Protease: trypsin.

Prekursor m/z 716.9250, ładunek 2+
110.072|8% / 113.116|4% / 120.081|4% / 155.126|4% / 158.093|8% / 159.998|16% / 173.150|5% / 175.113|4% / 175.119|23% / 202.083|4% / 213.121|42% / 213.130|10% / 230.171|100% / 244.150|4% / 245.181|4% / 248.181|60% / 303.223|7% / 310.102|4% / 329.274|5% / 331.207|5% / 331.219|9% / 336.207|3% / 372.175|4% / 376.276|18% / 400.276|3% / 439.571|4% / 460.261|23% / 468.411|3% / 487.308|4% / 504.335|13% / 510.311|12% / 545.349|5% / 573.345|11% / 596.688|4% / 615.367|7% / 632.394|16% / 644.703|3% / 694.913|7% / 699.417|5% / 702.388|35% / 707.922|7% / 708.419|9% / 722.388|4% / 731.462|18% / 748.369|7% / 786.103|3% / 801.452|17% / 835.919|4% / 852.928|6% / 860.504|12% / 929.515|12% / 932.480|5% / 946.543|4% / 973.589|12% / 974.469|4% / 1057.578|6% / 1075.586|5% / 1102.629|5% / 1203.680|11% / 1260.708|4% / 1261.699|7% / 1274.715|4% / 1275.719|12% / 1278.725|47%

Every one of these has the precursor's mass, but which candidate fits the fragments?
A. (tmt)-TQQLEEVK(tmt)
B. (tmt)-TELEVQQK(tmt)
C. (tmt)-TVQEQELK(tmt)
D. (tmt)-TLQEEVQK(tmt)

Answer: B ((tmt)-TELEVQQK(tmt)).

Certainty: very high
Fragment annotation:
ion	m/z
y1	376.276
y2	504.335
y3	632.394
y4	731.462
y5	860.504
y6	973.589
y7	1102.629
b1	331.219
b2	460.261
b3	573.345
b4	702.388
b5	801.452
b6	929.515
b7	1057.578
y2-NH3	487.308
y3-NH3	615.367
a1	303.223
a3	545.349
parent-H2O++	707.922
parent-NH3++	708.419
int ELE	372.175
cleaved tag	230.171